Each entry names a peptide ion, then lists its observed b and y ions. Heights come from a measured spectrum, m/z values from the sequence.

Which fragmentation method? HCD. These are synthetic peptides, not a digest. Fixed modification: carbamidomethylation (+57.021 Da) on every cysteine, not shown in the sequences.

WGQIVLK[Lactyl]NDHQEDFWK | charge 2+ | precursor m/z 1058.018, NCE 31
{147.1128, 26} [y1]; {333.1921, 18} [y2]; {372.1666, 100} [b3]; {480.2605, 26} [y3]; {485.2507, 46} [b4]; {584.3191, 11} [b5]; {595.2875, 11} [y4]; {609.7623, 6} [y9++]
{697.4032, 8} [b6]; {724.3301, 11} [y5]; {760.8782, 7} [b12++]; {766.3624, 9} [y11++]; {815.8966, 7} [y12++]; {818.3917, 13} [b13++]; {852.3887, 52} [y6]; {891.9259, 12} [b14++]
{897.5193, 11} [b7]; {989.4476, 25} [y7]; {1104.4745, 7} [y8]; {1126.5891, 6} [b9]; {1218.5175, 30} [y9]; {1263.6481, 5} [b10]; {1418.6335, 7} [y10]; {1531.7175, 39} [y11]
{1630.7860, 9} [y12]; {1635.7761, 2} [b13]; {1782.8446, 2} [b14]; {1928.9501, 7} [y15]

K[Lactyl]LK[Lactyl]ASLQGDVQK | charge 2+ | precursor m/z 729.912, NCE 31
{147.1128, 100} [y1]; {275.1714, 17} [y2]; {314.2074, 36} [b2]; {374.2398, 20} [y3]; {394.2191, 5} [y7++]; {457.2713, 22} [b7++]; {485.7820, 4} [b8++]; {489.2667, 22} [y4]
{514.3235, 87} [b3]; {543.2955, 6} [b9++]; {546.2882, 46} [y5]; {573.3117, 28} [y10++]; {585.3607, 12} [b4]; {674.3468, 39} [y6]; {785.4767, 6} [b6]; {787.4308, 24} [y7]
{874.4629, 83} [y8]; {913.5353, 3} [b7]; {945.5000, 89} [y9]; {1085.5837, 3} [b9]; {1145.6161, 77} [y10]; {1258.7002, 6} [y11]

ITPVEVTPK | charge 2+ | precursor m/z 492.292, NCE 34
{147.1128, 98} [y1]; {215.1390, 10} [b2]; {244.1656, 56} [y2]; {385.2263, 21} [y7++]; {411.2602, 89} [b4]; {444.2816, 89} [y4]; {639.3712, 10} [b6]; {672.3926, 16} [y6]
{769.4454, 100} [y7]

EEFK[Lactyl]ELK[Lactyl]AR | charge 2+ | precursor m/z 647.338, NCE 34
{175.1190, 21} [y1]; {246.1561, 17} [y2]; {259.0925, 16} [b2]; {444.7611, 7} [y6++]; {446.2722, 30} [y3]; {518.2953, 5} [y7++]; {559.3562, 46} [y4]; {606.2770, 1} [b4]
{688.3988, 100} [y5]; {735.3196, 1} [b5]; {888.5149, 45} [y6]; {1035.5834, 34} [y7]; {1164.6259, 2} [y8]

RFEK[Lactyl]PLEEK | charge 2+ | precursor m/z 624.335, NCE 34
{147.1128, 45} [y1]; {276.1554, 41} [y2]; {304.1768, 3} [b2]; {308.1711, 3} [y5++]; {317.1714, 24} [b4++]; {365.6978, 31} [b5++]; {405.1980, 12} [y3]; {422.2398, 6} [b6++]
{433.2194, 35} [b3]; {486.7611, 3} [b7++]; {518.2820, 4} [y4]; {551.2824, 1} [b8++]; {615.3348, 37} [y5]; {633.3355, 85} [b4]; {730.3882, 5} [b5]; {843.4723, 57} [b6]
{972.5149, 100} [b7]; {1091.5619, 3} [y8]; {1101.5575, 49} [b8]

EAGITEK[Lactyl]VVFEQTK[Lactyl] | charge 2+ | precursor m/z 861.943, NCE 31
{201.0870, 35} [b2]; {258.1085, 89} [b3]; {371.1925, 19} [b4]; {401.2031, 100} [b7++]; {448.2402, 1} [y3]; {472.2402, 11} [b5]; {561.8057, 4} [y8++]; {577.2828, 53} [y4]
{702.3563, 2} [b12++]; {724.3512, 96} [y5]; {801.3989, 7} [b7]; {823.4196, 96} [y6]; {922.4880, 90} [y7]; {1122.6041, 55} [y8]; {1146.6041, 1} [b10]; {1251.6467, 41} [y9]
{1352.6943, 79} [y10]; {1465.7784, 5} [y11]; {1522.7999, 6} [y12]

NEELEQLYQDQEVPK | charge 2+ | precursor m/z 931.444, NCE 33
{147.1128, 24} [y1]; {244.0928, 83} [b2]; {244.1656, 88} [y2]; {343.2340, 15} [y3]; {373.1354, 100} [b3]; {486.2195, 18} [b4]; {600.3351, 18} [y5]; {615.2620, 6} [b5]
{715.3621, 10} [y6]; {743.3206, 4} [b6]; {843.4207, 12} [y7]; {856.4047, 8} [b7]; {1006.4840, 36} [y8]; {1019.4680, 5} [b8]; {1119.5681, 18} [y9]; {1147.5266, 4} [b9]
{1247.6266, 15} [y10]; {1376.6692, 18} [y11]; {1489.7533, 7} [y12]

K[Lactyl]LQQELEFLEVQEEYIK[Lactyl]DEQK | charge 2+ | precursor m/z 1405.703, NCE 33
{147.1128, 7} [y1]; {275.1714, 13} [y2]; {314.2074, 60} [b2]; {404.2140, 14} [y3]; {442.2660, 56} [b3]; {519.2409, 41} [y4]; {570.3246, 16} [b4]; {699.3672, 31} [b5]
{719.3570, 100} [y5]; {832.4411, 35} [y6]; {941.4938, 10} [b7]; {995.5044, 20} [y7]; {1124.5470, 16} [y8]; {1253.5896, 13} [y9]; {1381.6482, 14} [y10]; {1480.7166, 13} [y11]
{1609.7592, 11} [y12]

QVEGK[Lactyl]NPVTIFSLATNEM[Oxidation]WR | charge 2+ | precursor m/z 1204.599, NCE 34
{175.1190, 100} [y1]; {228.1343, 25} [b2]; {357.1768, 36} [b3]; {414.1983, 34} [b4]; {614.3144, 32} [b5]; {852.3669, 32} [y6]; {923.4040, 35} [y7]; {1036.4880, 33} [y8]
{1123.5200, 37} [y9]; {1270.5885, 53} [y10]; {1484.7202, 29} [y12]; {1680.8414, 45} [y14]

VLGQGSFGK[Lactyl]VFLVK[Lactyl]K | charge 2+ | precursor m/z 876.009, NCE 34
{147.1128, 100} [y1]; {213.1598, 22} [b2]; {270.1812, 7} [b3]; {347.2289, 47} [y2]; {446.2973, 13} [y3]; {559.3813, 14} [y4]; {706.4498, 17} [y5]; {805.5182, 7} [y6]
{1062.6558, 11} [y8]